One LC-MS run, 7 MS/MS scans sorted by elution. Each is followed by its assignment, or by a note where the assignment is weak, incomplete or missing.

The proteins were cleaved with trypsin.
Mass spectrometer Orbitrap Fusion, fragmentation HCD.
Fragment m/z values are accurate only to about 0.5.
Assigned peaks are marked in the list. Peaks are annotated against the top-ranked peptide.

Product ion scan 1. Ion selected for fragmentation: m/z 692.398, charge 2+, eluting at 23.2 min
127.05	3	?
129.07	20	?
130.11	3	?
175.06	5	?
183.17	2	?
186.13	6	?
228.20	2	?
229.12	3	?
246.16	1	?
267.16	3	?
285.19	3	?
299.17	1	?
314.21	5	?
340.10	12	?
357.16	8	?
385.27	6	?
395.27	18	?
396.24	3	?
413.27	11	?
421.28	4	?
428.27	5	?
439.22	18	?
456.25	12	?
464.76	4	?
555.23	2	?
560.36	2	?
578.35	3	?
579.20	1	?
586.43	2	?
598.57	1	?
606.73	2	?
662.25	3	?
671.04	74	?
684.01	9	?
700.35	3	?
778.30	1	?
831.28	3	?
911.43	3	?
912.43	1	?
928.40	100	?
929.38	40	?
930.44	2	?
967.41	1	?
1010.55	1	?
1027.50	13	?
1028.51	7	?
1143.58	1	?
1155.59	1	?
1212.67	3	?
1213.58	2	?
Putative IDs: not identified

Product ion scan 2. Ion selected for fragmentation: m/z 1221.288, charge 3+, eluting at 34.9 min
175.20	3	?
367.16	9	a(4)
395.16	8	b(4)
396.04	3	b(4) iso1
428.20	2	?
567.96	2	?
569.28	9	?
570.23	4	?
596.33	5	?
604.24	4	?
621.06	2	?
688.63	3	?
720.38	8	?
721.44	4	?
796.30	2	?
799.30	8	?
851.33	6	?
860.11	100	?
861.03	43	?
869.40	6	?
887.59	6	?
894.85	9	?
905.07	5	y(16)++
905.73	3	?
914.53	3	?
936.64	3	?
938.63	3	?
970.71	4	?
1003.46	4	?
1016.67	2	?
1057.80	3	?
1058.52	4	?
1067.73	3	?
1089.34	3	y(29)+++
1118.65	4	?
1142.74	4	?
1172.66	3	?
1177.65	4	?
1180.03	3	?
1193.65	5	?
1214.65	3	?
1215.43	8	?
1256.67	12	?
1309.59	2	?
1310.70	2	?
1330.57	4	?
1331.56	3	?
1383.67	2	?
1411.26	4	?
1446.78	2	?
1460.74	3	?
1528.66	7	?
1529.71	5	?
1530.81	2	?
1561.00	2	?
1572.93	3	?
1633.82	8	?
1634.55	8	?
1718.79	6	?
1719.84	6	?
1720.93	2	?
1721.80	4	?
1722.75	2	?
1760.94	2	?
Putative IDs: {"LSGHPEFEAGNVHTDFIPQHHKDLLPSHSTIAK as its M+2 isotope": "90%"}
Theoretical neutral mass: 3658.8281 Da
Bonds covered: 2 of 32
Protein: Methylcrotonoyl-CoA carboxylase subunit alpha, mitochondrial (Mccc1, Q99MR8)
Protein positions: 469-501
Stretches of unproven order: L1-H4, P5-I17, P18-K33

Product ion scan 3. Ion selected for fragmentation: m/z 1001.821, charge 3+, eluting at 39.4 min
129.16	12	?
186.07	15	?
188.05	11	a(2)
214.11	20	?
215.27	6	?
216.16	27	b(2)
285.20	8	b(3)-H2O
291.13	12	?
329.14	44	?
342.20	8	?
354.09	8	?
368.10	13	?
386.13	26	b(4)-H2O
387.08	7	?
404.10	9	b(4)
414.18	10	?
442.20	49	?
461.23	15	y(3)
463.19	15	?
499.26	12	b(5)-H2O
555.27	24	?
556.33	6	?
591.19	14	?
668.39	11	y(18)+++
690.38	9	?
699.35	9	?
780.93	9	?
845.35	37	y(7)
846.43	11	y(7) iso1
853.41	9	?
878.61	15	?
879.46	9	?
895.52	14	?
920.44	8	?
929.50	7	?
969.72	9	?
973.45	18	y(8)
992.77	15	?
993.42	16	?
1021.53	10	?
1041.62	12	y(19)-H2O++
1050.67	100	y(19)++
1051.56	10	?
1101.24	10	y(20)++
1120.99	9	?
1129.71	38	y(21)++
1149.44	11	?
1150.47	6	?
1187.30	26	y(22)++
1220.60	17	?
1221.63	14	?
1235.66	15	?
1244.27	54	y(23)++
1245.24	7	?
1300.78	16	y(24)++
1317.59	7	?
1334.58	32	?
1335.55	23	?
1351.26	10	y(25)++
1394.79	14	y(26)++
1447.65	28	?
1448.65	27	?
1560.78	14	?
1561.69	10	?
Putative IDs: {"NTSTINN[Deamidated]GTPQQAQSMAATIKPGDDWKK": "60%", "NTSTIN[Deamidated]NGTPQQAQSMAATIKPGDDWKK": "15%", "NTSTINNGTPQQAQ[Deamidated]SMAATIKPGDDWKK": "5%", "NTSTINNGTPQQ[Deamidated]AQSMAATIKPGDDWKK": "5%"}
The site of the modification is ambiguous.
Protein: Probable ATP-dependent RNA helicase DDX6 (Ddx6, P54823)
Protein positions: 47-74

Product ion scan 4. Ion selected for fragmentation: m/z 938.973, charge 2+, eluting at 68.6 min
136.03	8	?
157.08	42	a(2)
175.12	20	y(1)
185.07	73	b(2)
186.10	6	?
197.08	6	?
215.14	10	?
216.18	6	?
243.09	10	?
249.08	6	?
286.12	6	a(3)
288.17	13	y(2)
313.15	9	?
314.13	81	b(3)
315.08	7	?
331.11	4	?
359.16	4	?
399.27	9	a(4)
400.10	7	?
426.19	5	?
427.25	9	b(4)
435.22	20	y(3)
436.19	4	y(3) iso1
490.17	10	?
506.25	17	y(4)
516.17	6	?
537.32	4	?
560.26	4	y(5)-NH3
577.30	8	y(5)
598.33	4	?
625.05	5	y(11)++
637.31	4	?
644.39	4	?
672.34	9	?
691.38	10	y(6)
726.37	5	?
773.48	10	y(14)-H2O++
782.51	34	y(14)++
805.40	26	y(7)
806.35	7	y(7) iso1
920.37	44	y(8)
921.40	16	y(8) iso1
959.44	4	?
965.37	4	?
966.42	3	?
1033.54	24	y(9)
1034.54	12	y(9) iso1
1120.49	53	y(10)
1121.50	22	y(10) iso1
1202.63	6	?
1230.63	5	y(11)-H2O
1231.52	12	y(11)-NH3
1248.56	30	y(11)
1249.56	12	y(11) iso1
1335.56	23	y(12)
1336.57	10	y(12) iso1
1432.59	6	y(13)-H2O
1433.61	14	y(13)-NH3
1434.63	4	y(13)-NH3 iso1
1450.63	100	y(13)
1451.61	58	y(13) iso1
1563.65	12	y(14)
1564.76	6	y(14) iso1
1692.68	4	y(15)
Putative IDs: {"ALEIN[Deamidated]SQSLDNNAAFIR": "95%"}
Theoretical neutral mass: 1875.9327 Da
Bonds covered: 15 of 16
Stretches of unproven order: A1-L2

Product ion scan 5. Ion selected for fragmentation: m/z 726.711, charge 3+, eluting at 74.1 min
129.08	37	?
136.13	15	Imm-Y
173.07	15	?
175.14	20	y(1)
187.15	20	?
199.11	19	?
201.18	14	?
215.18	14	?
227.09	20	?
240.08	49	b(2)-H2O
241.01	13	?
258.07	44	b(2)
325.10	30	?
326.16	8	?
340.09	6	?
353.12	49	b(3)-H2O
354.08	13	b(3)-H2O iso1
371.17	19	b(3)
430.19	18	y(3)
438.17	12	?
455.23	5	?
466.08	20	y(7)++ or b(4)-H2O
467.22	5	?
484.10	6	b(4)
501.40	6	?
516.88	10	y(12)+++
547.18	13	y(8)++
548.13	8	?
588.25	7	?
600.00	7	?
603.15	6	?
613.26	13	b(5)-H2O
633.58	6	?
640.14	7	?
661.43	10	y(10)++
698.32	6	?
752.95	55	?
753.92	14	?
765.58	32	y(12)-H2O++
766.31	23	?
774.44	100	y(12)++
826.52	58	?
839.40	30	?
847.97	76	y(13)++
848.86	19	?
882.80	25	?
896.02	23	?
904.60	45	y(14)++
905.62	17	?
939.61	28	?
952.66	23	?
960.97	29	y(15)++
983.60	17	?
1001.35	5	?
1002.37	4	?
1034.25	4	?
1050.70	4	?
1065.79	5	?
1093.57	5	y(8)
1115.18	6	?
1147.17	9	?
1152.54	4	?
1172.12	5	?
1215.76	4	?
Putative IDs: {"EQIIFPEIDYDK[Carbamyl]VDRVR": "75%"}

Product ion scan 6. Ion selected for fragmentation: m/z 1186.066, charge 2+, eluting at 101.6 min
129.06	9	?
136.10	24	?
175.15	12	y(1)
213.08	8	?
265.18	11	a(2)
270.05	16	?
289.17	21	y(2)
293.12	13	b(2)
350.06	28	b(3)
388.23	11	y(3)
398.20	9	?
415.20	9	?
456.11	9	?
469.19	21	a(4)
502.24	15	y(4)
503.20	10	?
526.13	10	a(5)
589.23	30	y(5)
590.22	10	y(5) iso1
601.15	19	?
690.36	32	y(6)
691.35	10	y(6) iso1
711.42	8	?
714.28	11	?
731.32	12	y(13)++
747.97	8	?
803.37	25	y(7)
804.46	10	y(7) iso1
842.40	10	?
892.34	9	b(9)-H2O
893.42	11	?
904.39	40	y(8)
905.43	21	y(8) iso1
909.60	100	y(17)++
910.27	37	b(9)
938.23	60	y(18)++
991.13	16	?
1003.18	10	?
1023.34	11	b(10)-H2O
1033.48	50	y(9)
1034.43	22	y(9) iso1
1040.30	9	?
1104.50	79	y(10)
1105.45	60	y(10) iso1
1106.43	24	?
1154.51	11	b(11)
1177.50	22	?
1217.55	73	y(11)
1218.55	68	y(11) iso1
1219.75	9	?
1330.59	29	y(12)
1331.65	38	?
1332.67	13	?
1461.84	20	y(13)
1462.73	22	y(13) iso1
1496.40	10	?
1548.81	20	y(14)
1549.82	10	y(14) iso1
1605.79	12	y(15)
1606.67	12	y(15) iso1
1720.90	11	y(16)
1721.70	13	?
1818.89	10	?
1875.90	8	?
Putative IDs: {"YEGFGPN[Deamidated]GSMIIAETLTSNVNR": "98%"}
Theoretical neutral mass: 2370.1162 Da
Bonds covered: 20 of 21
Stretches of unproven order: Y1-E2

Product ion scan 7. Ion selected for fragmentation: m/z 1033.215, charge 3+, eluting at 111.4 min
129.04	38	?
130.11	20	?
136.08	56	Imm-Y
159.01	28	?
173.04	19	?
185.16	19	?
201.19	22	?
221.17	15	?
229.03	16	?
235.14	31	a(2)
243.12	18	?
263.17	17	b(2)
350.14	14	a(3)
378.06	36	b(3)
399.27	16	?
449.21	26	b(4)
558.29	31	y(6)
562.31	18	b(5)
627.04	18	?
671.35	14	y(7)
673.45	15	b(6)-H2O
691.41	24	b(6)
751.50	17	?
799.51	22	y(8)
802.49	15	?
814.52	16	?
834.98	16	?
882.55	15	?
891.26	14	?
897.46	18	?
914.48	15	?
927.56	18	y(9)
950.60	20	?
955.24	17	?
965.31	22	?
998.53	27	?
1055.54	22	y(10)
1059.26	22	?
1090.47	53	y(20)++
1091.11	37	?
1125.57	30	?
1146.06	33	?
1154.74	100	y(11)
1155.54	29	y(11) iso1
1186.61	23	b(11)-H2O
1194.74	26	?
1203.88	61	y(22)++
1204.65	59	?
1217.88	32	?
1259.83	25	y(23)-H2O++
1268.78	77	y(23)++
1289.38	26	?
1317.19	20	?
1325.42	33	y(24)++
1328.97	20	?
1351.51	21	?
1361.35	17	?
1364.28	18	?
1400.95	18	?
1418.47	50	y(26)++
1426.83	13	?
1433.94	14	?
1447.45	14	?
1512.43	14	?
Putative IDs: {"VYDALEVQNGN[Deamidated]ERLVLEVQQQLGGGIVR": "60%", "VYDALEVQN[Deamidated]GNERLVLEVQQQLGGGIVR": "25%", "VYDALEVQNGNERLVLEVQ[Deamidated]QQLGGGIVR": "5%"}
The site of the modification is ambiguous.